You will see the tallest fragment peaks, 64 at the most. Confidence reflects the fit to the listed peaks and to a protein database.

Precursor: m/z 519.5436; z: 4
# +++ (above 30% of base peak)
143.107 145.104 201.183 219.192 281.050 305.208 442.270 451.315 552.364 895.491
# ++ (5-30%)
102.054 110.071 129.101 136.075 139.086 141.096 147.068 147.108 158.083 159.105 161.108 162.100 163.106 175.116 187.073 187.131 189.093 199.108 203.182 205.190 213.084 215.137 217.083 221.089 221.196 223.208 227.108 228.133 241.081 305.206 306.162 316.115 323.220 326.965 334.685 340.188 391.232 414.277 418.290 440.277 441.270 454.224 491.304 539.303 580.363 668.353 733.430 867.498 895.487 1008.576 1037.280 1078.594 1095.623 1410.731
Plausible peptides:
1) [iTRAQ8plex]-HPELNISEEGITK[iTRAQ8plex], almost certain, 99%
Modified residues: an iTRAQ 8-plex tag on the N-terminus and an iTRAQ 8-plex tag on K13
Formula: C77[13C]14H151N23[15N]2O29
Monoisotopic mass: 2074.1520 Da
Matched intensity: 39%
From protein: Nucleolar transcription factor 1 (UBTF, P17480)
Taxon: Homo sapiens
Measured neutral mass: 2074.145 Da
Order not fixed by the main ion series: P2-E3, E8-G10
Fragment assignments: 451.315: y_1 | 552.364: y_2 | 442.270: b_1 | 334.685: b_3++ | 391.232: b_4++ | 895.491: b_5 | 1008.576: b_6 | 1095.623: b_7 | 1410.731: b_10 | 1078.594: b_7-NH3 | 539.303: b_7-H2O++ | 668.353: b_9-H2O++ | 414.277: a_1 | 867.498: a_5 | 316.115: int(EEG) | 340.188: int(PEL) | 102.054: imm(E) | 110.071: imm(H)

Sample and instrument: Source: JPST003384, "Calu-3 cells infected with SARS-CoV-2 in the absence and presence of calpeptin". This sample is of Homo sapiens origin. The peptides come from proteins digested with trypsin. Instrument for these spectra: TripleTOF 5600.